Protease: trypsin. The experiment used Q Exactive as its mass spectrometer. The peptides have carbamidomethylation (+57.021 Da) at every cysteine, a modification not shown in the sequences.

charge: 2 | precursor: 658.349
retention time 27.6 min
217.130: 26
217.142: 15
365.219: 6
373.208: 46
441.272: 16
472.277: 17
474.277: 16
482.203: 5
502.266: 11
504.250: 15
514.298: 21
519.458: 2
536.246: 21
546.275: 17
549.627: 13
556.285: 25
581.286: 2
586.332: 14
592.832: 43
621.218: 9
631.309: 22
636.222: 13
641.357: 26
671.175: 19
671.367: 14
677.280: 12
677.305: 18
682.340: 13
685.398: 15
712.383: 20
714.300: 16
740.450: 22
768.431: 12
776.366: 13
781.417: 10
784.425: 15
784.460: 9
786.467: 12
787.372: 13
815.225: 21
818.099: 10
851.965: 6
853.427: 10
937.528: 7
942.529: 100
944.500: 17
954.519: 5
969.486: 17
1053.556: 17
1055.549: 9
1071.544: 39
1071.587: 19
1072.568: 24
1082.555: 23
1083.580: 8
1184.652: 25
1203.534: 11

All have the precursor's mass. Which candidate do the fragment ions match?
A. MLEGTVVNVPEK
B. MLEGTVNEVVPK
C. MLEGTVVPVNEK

A fits best. Number of matched b and y ions: 9 for A, 7 for B and 7 for C.

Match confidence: very strong
What each peak is: {"942.529": "y9", "373.208": "y3", "592.832": "y11(2+)", "1184.652": "y11", "631.309": "b6", "712.383": "b7-H2O", "1071.587": "y10", "1053.556": "y10-H2O", "472.277": "y4", "685.398": "y6", "784.460": "y7"}